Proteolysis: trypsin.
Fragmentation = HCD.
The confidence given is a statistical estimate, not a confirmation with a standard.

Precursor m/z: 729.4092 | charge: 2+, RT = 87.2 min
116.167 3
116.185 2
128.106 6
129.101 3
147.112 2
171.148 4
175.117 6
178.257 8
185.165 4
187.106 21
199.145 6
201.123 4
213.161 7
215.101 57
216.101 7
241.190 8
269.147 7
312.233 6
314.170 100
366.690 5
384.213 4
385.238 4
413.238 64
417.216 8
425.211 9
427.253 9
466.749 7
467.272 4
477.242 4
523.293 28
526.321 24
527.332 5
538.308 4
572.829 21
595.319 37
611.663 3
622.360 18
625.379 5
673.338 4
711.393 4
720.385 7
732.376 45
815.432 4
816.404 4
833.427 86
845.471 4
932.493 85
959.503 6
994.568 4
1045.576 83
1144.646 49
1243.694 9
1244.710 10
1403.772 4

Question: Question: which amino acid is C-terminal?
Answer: Residue: arginine (R).

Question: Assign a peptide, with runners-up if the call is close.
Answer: DVVVLVTHGIYSR
Posterior probability: 99%

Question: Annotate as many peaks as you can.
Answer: VV-CO internal (171.148); y1 (175.117); VL-CO internal (185.165); a2 (187.106); VV internal (199.145); VT internal (201.123); VL internal (213.161); b2 (215.101); b3 (314.170); y6++ (366.690); b4 (413.238); y7++ (417.216); y3 (425.211); y8++ (466.749); y9++ (523.293); b5 (526.321); y10++ (572.829); y5 (595.319); y11++ (622.360); y6 (732.376); y7-NH3 (816.404); y7 (833.427); y8 (932.493); y9 (1045.576); y10 (1144.646); y11 (1243.694)

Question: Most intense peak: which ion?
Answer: m/z 314.170 is due to b3, that is, the first 3 residues (DVV), charge 1+.

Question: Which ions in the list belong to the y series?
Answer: y1, y3, y5, y6, y7, y8, y9, y10 and y11.

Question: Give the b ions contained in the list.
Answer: b2, b3, b4 and b5.